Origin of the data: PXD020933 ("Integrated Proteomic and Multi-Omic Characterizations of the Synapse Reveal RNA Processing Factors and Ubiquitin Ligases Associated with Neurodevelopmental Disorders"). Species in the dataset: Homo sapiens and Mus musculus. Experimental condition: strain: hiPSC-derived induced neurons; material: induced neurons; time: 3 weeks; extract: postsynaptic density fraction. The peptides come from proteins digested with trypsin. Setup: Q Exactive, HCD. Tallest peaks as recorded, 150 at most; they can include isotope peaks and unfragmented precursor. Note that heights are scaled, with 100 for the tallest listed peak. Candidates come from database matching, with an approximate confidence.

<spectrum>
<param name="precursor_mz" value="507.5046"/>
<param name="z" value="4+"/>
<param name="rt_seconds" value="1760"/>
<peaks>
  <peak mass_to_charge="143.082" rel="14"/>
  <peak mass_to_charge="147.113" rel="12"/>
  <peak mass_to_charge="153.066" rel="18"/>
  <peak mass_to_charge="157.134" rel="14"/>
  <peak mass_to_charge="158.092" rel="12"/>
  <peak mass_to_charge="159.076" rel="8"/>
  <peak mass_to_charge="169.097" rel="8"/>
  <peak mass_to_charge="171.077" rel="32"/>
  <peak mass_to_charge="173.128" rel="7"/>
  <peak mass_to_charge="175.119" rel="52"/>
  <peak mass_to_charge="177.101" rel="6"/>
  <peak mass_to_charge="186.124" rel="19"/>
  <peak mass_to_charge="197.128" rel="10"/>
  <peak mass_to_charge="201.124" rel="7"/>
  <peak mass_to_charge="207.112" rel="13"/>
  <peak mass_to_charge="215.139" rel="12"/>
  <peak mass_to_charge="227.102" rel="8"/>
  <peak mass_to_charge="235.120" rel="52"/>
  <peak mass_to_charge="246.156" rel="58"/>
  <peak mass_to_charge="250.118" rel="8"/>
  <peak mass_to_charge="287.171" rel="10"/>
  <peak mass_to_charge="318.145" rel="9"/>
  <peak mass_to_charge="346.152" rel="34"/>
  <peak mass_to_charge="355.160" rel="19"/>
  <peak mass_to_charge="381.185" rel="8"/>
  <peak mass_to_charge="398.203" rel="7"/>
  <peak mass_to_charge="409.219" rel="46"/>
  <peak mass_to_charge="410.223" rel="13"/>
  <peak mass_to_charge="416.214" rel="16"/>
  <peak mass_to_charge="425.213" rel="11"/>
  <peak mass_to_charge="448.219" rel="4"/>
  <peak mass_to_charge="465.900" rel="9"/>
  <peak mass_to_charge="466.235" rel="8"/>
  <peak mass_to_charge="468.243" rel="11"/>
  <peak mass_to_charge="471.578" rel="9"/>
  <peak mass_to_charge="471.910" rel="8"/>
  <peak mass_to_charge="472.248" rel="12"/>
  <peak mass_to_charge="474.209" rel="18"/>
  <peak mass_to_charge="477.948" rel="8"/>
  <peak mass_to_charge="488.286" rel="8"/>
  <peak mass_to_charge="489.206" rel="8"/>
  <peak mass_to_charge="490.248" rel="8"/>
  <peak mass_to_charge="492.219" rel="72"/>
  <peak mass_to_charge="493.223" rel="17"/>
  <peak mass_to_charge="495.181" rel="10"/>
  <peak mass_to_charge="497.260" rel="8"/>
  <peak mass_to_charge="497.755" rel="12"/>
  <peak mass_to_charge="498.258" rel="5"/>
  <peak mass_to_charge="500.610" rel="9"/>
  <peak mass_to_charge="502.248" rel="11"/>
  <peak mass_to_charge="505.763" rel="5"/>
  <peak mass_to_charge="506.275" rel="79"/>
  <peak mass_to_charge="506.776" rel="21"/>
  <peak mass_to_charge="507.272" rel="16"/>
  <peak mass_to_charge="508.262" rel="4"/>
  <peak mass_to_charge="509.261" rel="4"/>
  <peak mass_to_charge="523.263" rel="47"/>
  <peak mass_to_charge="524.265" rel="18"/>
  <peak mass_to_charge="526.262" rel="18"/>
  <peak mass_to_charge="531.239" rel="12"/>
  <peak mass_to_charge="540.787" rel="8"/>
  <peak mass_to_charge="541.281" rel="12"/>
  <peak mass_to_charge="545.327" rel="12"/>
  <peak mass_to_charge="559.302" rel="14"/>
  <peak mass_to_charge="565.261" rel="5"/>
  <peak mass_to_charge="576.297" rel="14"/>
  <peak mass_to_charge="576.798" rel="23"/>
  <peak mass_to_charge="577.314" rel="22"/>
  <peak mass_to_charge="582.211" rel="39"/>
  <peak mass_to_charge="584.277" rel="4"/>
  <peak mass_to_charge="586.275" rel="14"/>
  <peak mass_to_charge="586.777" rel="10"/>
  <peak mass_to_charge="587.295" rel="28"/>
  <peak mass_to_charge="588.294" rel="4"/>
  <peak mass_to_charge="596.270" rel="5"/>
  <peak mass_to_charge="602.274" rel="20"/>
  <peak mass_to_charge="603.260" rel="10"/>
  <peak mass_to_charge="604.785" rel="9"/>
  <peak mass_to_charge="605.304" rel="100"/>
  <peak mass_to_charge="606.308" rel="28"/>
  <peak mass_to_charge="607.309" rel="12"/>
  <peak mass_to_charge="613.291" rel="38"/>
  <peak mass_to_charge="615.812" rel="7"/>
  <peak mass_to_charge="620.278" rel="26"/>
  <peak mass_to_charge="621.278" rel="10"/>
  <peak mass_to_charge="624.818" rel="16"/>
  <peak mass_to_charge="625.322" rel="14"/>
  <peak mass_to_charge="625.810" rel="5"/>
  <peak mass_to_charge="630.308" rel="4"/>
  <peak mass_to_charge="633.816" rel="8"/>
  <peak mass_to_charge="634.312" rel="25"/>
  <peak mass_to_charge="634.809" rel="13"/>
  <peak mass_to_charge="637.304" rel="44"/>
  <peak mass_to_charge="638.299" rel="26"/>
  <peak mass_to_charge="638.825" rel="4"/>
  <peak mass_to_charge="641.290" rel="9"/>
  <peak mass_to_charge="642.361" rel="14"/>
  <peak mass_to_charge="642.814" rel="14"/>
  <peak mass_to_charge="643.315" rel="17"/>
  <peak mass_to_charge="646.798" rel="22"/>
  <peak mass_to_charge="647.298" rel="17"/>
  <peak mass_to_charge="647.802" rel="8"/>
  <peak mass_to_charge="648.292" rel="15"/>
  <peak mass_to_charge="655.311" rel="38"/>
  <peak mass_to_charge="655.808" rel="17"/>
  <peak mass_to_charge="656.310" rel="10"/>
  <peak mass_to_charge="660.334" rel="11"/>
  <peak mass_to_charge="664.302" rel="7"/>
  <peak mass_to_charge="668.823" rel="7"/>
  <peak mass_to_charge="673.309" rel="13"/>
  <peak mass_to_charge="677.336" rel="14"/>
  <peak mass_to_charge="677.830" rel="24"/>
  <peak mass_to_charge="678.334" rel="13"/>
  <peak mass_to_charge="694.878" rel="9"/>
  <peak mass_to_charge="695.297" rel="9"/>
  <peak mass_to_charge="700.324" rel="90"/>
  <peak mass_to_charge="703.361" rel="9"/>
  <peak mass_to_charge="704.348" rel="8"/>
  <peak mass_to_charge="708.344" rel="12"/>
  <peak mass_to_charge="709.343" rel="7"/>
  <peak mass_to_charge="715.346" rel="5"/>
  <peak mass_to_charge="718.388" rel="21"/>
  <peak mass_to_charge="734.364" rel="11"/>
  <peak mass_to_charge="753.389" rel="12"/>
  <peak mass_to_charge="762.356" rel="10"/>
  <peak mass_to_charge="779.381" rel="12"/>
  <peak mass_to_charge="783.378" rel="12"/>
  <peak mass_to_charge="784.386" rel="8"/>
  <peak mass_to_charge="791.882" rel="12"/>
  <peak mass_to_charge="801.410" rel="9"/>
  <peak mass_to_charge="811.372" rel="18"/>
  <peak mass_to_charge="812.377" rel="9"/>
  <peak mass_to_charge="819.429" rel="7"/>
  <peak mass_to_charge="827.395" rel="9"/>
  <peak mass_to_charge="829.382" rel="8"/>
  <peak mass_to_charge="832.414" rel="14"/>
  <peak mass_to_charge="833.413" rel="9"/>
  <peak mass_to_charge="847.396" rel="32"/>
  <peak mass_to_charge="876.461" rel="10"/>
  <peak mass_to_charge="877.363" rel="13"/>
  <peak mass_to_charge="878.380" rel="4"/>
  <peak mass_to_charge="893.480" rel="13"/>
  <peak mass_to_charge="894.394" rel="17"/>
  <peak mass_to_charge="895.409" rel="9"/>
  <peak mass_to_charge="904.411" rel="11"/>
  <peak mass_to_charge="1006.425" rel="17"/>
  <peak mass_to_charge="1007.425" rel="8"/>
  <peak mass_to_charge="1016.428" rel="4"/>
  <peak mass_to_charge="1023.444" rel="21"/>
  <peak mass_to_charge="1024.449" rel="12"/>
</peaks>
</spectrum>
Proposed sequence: HPEQLITGKEDAANNYAR [99%]
Modifications: none
Molecular formula: C86H135N27O30
Precursor mass error: +1.2 ppm
Intensity explained: 48%
Bonds covered: 15 of 17
Observed mass: 2025.989 Da
Termini: one end was not made by the enzyme
What each peak is:
143.082  internal AA
158.092  y1-NH3
159.076  internal TG
175.119  y1
186.124  internal GK
197.128  internal IT-H2O
215.139  internal IT
227.102  internal PE
235.120  b2
246.156  y2
287.171  internal TGK
346.152  b3-H2O
355.160  internal PEQ
409.219  y3
410.223  y3 iso1
416.214  internal TGKE
468.243  internal PEQL
474.209  b4-H2O
492.219  b4
493.223  b4 iso1
502.248  b14+++
523.263  y4
524.265  y4 iso1
587.295  b5-H2O
588.294  b5-H2O iso1
596.270  y11-NH3++
604.785  y11++
605.304  b5
606.308  b5 iso1
607.309  b5 iso2
615.812  b11-H2O++
620.278  y5-NH3
621.278  y5-NH3 iso1
624.818  b11++
625.322  b11++ iso1
637.304  y5
646.798  y12-NH3++
647.298  y12-NH3++ iso1
647.802  y12-NH3++ iso2
655.311  y12++
655.808  y12++ iso1
656.310  y12++ iso2
660.334  b12++
708.344  y6
709.343  y6 iso1
718.388  b6
762.356  y7-NH3
779.381  y7
819.429  b7
832.414  y15++
876.461  b8
1006.425  y9-NH3
1007.425  y9-NH3 iso1
1023.444  y9
1024.449  y9 iso1